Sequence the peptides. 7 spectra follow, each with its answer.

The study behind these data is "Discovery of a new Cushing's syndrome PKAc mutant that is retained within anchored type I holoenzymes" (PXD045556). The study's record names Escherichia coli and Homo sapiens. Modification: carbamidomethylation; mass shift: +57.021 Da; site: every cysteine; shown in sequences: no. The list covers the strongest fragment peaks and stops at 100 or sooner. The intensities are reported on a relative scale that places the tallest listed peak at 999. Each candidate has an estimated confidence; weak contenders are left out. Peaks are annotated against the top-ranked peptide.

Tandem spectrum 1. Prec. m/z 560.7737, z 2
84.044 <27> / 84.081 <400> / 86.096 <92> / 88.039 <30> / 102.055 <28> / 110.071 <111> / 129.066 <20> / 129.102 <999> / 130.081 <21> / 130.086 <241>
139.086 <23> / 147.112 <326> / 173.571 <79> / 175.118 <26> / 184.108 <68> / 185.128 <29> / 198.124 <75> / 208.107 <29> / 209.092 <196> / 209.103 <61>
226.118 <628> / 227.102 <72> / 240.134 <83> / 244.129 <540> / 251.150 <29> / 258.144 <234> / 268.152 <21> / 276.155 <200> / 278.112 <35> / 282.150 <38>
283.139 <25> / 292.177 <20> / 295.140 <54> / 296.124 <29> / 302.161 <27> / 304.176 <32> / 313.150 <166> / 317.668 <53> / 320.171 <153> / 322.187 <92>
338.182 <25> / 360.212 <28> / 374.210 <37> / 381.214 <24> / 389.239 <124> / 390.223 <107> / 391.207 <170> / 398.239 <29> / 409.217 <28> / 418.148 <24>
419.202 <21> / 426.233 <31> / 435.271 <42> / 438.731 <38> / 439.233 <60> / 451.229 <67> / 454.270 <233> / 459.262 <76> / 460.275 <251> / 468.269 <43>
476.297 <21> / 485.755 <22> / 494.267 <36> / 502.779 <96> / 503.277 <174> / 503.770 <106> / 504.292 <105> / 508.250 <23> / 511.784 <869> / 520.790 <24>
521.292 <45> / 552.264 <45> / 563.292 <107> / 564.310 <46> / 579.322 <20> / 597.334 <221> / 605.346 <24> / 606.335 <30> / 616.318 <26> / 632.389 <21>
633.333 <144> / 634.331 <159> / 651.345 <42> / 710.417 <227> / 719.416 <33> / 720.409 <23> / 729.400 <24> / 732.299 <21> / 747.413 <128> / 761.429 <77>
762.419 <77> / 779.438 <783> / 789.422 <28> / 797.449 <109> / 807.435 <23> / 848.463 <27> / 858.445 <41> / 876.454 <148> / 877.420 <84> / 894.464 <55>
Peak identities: 147.112 [y_1]; 276.155 [y_2]; 389.239 [y_3]; 460.275 [y_4]; 597.334 [y_5]; 710.417 [y_6]; 877.420 [y_7]; 244.129 [b_2]; 732.299 [b_6]; 129.102 [y_1-H2O]; 130.086 [y_1-NH3]; 258.144 [y_2-H2O]; 579.322 [y_5-H2O]; 779.438 [y_7-H3PO4]; 390.223 [y_7-H3PO4^2]; 454.270 [y_8-H3PO4^2]; 226.118 [b_2-H2O]; 227.102 [b_2-NH3]; 313.150 [b_3-H3PO4]; 426.233 [b_4-H3PO4]; 563.292 [b_5-H3PO4]; 282.150 [b_5-H3PO4^2]; 634.331 [b_6-H3PO4]; 317.668 [b_6-H3PO4^2]; 747.413 [b_7-H3PO4]; 374.210 [b_7-H3PO4^2]; 876.454 [b_8-H3PO4]; 438.731 [b_8-H3PO4^2]; 88.039 [a_1]; 511.784 [precursor-H3PO4^2]; 552.264 [precursor-NH3^2]; 185.128 [int AL]; 209.103 [int HA]; 251.150 [int LH]; 322.187 [int LHA]; 418.148 [int S[Phospho]LH]; 435.271 [int LHAL]; 451.229 [int HALE]; 84.044 [E-H2O immonium]; 84.081 [K-NH3 immonium]; 86.096 [L/I immonium]; 102.055 [E immonium]; 110.071 [H immonium]
Matches:
1) DKS[Phospho]LHALEK	99%
PTMs: phosphorylation on S3 | Theoretical neutral mass: 1119.5325 Da | Bond coverage: 7 of 8 | Residues whose order the peaks leave open: D1-K2

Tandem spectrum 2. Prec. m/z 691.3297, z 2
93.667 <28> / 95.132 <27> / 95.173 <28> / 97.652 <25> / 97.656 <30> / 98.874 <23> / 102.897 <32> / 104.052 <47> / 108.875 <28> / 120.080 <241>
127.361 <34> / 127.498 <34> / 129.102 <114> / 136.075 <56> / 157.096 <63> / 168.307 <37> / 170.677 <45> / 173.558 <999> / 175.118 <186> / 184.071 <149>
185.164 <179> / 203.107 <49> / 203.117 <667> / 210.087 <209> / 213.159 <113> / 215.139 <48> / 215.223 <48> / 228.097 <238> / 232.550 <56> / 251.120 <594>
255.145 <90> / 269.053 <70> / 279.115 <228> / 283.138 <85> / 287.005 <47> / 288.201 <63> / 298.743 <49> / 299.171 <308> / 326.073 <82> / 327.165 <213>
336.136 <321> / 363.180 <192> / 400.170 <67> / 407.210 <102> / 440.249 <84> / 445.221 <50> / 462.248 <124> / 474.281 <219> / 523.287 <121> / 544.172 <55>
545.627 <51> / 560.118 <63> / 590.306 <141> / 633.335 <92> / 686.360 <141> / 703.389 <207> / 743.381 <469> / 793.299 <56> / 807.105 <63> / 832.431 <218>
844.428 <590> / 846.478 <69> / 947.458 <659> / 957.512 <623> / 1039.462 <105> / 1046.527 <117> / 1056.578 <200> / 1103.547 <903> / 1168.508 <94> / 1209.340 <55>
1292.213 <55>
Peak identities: 175.118 [y_1]; 288.201 [y_2]; 474.281 [y_3]; 686.360 [y_5]; 743.381 [y_6]; 844.428 [y_7]; 957.512 [y_8]; 1056.578 [y_9]; 269.053 [b_2]; 326.073 [b_3]; 228.097 [b_3-H3PO4]; 327.165 [b_4-H3PO4]; 440.249 [b_5-H3PO4]
Matches:
1) S[Phospho]TGVLTGPDWLR	85%
2) ST[Phospho]GVLTGPDWLR	15%
Positional isomers that this scan does not fully resolve.
PTMs: phosphorylation on S1 | Theoretical neutral mass: 1380.6439 Da | Bond coverage: 9 of 11 | Residues whose order the peaks leave open: S1-T2, P8-D9

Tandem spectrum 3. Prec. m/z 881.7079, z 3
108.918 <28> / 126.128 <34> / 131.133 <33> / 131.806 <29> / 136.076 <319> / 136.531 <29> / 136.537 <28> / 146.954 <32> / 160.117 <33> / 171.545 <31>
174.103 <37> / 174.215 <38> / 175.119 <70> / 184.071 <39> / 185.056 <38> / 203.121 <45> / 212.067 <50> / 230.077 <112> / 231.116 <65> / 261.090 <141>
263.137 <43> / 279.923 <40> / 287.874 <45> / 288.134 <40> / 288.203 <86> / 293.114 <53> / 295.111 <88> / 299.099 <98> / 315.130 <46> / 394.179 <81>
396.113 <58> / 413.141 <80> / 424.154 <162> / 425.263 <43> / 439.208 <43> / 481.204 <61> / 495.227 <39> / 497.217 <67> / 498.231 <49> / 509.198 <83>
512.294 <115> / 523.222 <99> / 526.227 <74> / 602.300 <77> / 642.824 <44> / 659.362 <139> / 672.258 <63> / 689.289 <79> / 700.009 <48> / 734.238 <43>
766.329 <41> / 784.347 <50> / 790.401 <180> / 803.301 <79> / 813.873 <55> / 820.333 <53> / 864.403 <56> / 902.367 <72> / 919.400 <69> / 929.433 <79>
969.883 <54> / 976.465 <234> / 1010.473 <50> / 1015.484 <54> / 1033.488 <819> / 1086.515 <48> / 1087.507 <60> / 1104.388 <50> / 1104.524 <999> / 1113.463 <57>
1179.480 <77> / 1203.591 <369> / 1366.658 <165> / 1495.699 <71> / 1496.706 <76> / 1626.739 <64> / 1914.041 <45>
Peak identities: 175.119 [y_1]; 288.203 [y_2]; 425.263 [y_3]; 512.294 [y_4]; 659.362 [y_5]; 790.401 [y_6]; 976.465 [y_8]; 1033.488 [y_9]; 1104.524 [y_10]; 1203.591 [y_11]; 602.300 [y_11^2]; 1366.658 [y_12]; 1495.699 [y_13]; 1626.739 [y_14]; 813.873 [y_14^2]; 230.077 [b_2]; 1015.484 [y_9-H2O]; 1086.515 [y_10-H2O]; 1087.507 [y_10-NH3]; 212.067 [b_2-H2O]; 299.099 [b_3-H3PO4]; 413.141 [b_4-H3PO4]; 526.227 [b_5-H3PO4]; 689.289 [b_6-H3PO4]; 820.333 [b_7-H3PO4]; 919.400 [b_8-H3PO4]; 1179.480 [b_10-H3PO4]; 203.121 [int MV-CO]; 231.116 [int MV]; 261.090 [int ME]; 263.137 [int YV]; 293.114 [int EY]; 295.111 [int YM]; 315.130 [int AGGE]; 394.179 [int YMV]; 424.154 [int MEY]; 523.222 [int VMEY]; 136.076 [Y immonium]; 1496.706 [y_13 isotope]
Matches:
1) DNS[Phospho]NLYMVMEYVAGGEMFSHLR	99%
PTMs: phosphorylation on S3 | Theoretical neutral mass: 2642.1005 Da | Bond coverage: 14 of 21 | Residues whose order the peaks leave open: D1-N2, S3-V8, G15-E16

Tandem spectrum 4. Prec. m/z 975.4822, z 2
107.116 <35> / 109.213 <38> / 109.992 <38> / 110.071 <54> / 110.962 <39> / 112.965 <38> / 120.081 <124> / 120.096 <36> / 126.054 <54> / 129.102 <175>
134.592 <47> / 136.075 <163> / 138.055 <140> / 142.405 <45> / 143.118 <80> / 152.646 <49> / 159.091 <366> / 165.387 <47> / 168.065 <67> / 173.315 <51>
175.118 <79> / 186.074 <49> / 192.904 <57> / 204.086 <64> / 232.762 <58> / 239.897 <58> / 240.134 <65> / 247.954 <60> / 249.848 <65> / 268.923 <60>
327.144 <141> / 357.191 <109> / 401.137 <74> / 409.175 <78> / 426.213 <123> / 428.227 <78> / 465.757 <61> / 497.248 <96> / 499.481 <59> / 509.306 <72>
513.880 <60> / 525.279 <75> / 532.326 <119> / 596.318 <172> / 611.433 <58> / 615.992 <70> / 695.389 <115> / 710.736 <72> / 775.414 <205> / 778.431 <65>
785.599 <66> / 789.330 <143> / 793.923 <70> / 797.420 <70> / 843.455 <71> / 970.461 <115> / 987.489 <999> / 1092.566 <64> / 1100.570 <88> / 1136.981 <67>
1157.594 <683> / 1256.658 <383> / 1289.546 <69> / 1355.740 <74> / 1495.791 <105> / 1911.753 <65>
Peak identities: 175.118 [y_1]; 532.326 [y_4]; 775.414 [y_6]; 987.489 [y_8]; 1100.570 [y_9]; 1157.594 [y_10]; 1256.658 [y_11]; 1355.740 [y_12]; 357.191 [b_3]; 428.227 [b_4]; 970.461 [y_8-NH3]; 1495.791 [y_14-H3PO4]; 497.248 [b_5-H3PO4]; 596.318 [b_6-H3PO4]; 695.389 [b_7-H3PO4]; 143.118 [a_2]; 159.091 [W immonium]
Matches:
1) AVWAS[Phospho]VVGLPDNELMLR	99%
PTMs: phosphorylation on S5 | Theoretical neutral mass: 1948.9482 Da | Bond coverage: 10 of 16 | Residues whose order the peaks leave open: A1-W3, P10-D11, N12-E13, L14-L16

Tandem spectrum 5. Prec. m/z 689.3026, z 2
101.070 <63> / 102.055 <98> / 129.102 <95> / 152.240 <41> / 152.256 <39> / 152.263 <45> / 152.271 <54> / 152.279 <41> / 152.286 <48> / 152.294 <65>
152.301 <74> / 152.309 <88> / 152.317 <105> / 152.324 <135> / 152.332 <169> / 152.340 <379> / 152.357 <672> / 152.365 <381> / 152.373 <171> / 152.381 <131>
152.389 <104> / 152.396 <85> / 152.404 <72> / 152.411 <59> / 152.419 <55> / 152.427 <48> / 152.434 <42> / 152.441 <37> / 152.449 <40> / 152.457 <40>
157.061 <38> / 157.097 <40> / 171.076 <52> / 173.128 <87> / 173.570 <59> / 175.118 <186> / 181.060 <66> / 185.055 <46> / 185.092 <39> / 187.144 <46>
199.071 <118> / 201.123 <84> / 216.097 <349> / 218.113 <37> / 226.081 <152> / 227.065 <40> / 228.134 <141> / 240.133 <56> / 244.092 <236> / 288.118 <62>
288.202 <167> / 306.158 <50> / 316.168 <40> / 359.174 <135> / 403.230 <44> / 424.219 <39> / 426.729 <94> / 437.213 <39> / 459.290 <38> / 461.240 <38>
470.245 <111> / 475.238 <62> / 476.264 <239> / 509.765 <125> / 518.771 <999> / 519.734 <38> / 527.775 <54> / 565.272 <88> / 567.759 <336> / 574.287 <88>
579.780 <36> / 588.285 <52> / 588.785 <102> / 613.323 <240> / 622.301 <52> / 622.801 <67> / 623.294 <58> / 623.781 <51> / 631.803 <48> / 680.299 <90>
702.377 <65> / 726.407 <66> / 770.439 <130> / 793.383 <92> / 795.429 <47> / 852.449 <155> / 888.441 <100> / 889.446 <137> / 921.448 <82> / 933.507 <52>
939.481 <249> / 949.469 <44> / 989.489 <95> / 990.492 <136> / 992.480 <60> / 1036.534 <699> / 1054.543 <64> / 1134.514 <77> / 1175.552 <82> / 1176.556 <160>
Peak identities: 175.118 [y_1]; 306.158 [y_2]; 476.264 [y_4]; 613.323 [y_5]; 726.407 [y_6]; 1134.514 [y_10]; 567.759 [y_10^2]; 244.092 [b_2]; 795.429 [y_7-H3PO4]; 852.449 [y_8-H3PO4]; 426.729 [y_8-H3PO4^2]; 939.481 [y_9-H3PO4]; 470.245 [y_9-H3PO4^2]; 1036.534 [y_10-H3PO4]; 518.771 [y_10-H3PO4^2]; 226.081 [b_2-H2O]; 227.065 [b_2-NH3]; 216.097 [a_2]; 680.299 [precursor-H2O^2]; 102.055 [E immonium]
Matches:
1) NEPSGS[Phospho]LHGLMR	99%
PTMs: phosphorylation on S6 | Theoretical neutral mass: 1376.5908 Da | Bond coverage: 6 of 11 | Residues whose order the peaks leave open: N1-E2, P3-S6, G9-L10

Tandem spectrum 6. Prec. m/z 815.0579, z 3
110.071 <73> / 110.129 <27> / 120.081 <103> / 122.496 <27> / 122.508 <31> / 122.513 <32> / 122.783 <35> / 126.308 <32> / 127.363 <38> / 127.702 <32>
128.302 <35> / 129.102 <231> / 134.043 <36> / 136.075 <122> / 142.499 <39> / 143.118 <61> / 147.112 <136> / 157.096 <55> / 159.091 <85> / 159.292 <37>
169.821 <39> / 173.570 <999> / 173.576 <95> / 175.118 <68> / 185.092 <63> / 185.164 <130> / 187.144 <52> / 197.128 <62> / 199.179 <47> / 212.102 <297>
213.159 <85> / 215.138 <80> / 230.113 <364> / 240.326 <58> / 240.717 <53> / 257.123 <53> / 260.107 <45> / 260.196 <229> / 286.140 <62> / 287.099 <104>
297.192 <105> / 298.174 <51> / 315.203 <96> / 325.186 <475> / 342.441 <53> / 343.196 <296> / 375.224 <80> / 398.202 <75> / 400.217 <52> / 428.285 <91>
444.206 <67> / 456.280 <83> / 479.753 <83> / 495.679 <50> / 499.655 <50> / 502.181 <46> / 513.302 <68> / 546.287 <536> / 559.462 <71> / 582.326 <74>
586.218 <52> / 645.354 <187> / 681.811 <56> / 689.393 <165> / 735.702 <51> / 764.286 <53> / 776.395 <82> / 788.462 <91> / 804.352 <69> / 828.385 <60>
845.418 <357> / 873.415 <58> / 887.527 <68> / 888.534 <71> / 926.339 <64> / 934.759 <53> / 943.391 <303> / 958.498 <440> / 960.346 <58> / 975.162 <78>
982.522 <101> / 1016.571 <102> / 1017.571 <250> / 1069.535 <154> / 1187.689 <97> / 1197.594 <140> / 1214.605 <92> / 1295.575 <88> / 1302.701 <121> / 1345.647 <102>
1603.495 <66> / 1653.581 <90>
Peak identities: 147.112 [y_1]; 260.196 [y_2]; 375.224 [y_3]; 546.287 [y_5]; 645.354 [y_6]; 776.395 [y_7]; 943.391 [y_8]; 230.113 [b_3]; 343.196 [b_4]; 456.280 [b_5]; 513.302 [b_6]; 129.102 [y_1-H2O]; 845.418 [y_8-H3PO4]; 958.498 [y_9-H3PO4]; 479.753 [y_9-H3PO4^2]; 1295.575 [y_11-NH3]; 1345.647 [y_12-H3PO4]; 212.102 [b_3-H2O]; 325.186 [b_4-H2O]; 582.326 [b_7-H2O]; 982.522 [b_11-H2O]; 315.203 [a_4]; 428.285 [a_5]; 157.096 [int VG]; 187.144 [int TL-CO]; 197.128 [int TL-H2O]; 215.138 [int TL]; 257.123 [int QQ]; 260.107 [int MQ]; 287.099 [int GND]
Matches:
1) GATLIGSGIETMQQIS[Phospho]MVGNDLK	99%
PTMs: phosphorylation on S16 | Theoretical neutral mass: 2442.1536 Da | Bond coverage: 11 of 22 | Residues whose order the peaks leave open: G1-T3, S7-I15, G19-N20

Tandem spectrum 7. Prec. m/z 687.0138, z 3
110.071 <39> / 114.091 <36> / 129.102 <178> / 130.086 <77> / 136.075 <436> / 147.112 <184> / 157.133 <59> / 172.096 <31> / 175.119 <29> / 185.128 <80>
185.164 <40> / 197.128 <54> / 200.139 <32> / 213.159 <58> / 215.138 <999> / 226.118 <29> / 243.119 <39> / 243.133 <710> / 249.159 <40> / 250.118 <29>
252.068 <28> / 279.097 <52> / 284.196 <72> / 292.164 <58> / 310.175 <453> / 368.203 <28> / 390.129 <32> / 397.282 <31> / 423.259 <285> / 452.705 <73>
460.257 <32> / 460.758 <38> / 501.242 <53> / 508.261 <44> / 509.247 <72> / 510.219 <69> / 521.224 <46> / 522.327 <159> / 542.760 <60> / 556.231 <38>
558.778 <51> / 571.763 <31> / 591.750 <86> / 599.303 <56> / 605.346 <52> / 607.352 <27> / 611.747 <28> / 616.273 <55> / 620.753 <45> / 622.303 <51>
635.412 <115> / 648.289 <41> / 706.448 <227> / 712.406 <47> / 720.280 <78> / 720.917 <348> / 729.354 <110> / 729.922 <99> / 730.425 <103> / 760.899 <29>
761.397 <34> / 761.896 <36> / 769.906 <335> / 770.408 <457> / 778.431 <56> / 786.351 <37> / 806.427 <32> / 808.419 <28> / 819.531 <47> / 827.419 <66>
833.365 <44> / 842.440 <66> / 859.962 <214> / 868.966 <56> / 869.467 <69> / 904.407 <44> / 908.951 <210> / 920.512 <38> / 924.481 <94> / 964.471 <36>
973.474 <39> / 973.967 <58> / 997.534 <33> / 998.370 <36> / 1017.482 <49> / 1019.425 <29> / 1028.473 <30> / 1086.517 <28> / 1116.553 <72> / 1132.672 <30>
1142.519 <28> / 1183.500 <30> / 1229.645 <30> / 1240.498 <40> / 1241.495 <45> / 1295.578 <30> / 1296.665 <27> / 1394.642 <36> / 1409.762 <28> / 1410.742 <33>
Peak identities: 147.112 [y_1]; 310.175 [y_2]; 423.259 [y_3]; 522.327 [y_4]; 635.412 [y_5]; 706.448 [y_6]; 819.531 [y_7]; 769.906 [y_13^2]; 827.419 [y_14^2]; 908.951 [y_15^2]; 973.474 [y_16^2]; 243.133 [b_2]; 521.224 [b_4]; 1240.498 [b_10]; 620.753 [b_10^2]; 129.102 [y_1-H2O]; 130.086 [y_1-NH3]; 292.164 [y_2-H2O]; 720.917 [y_13-H3PO4^2]; 760.899 [y_13-H2O^2]; 761.397 [y_13-NH3^2]; 778.431 [y_14-H3PO4^2]; 859.962 [y_15-H3PO4^2]; 924.481 [y_16-H3PO4^2]; 964.471 [y_16-H2O^2]; 1028.473 [b_9-H3PO4]; 1142.519 [b_10-H3PO4]; 571.763 [b_10-H3PO4^2]; 611.747 [b_10-H2O^2]; 215.138 [a_2]; 157.133 [int IA-CO]; 185.128 [int IA]; 185.164 [int LV-CO]; 213.159 [int LV]; 279.097 [int YD]; 284.196 [int ALV]; 368.203 [int PNR]; 397.282 [int IALV]; 720.280 [int PNRS[Phospho]AN]; 136.075 [Y immonium]; 761.896 [y_13-NH3^2 isotope]; 770.408 [y_13^2 isotope]; 973.967 [y_16^2 isotope]; 1241.495 [b_10 isotope]
Matches:
1) LEYDPNRS[Phospho]ANIALVLYK	99%
PTMs: phosphorylation on S8 | Theoretical neutral mass: 2058.0187 Da | Bond coverage: 11 of 16 | Residues whose order the peaks leave open: P5-N10